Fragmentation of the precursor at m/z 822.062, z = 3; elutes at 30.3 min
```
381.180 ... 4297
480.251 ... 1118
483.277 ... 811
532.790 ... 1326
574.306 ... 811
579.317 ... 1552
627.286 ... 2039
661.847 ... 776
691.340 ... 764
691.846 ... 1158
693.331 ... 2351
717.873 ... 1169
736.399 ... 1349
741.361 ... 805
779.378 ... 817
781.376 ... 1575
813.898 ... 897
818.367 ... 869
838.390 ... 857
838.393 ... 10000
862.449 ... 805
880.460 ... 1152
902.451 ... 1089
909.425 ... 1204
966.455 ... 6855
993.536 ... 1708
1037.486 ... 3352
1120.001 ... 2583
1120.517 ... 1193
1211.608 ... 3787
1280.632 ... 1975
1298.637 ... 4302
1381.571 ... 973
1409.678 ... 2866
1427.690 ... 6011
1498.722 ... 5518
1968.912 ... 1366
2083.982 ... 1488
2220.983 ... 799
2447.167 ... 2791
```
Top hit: LISGEHVGSLAM[+15.9949]SEAGAGSDVVSM[+15.9949]K
Chance of being right: 99%
Formula: C101H170N28O39S2; Calculated monoisotopic mass: 2463.1621 Da; Matched intensity: 76%; Backbone bonds with an ion: 14 of 24; Source protein: Isovaleryl-CoA dehydrogenase, mitochondrial (CCNA_02254, A0A0H3C9D3); Protein's organism: Caulobacter vibrioides
Annotation: {"381.180": "y3", "480.251": "y4", "579.317": "y5", "781.376": "y7", "838.393": "y8", "909.425": "y9", "966.455": "y10", "1037.486": "y11", "627.286": "y13^2", "736.399": "b7", "880.460": "b9", "993.536": "b10", "532.790": "b11^2", "1211.608": "b12", "1298.637": "b13", "1427.690": "b14", "1498.722": "b15", "813.898": "b17^2", "2083.982": "b22", "2220.983": "y23-NH3", "862.449": "b9-H2O", "1280.632": "b13-H2O", "1409.678": "b14-H2O"}

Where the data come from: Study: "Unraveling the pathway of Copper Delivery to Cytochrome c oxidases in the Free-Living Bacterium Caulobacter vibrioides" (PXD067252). Taxonomy: Caulobacter vibrioides NA1000. Experimental condition: strain: NA1000; material: whole cells. enzyme=trypsin. The data come from timsTOF Pro.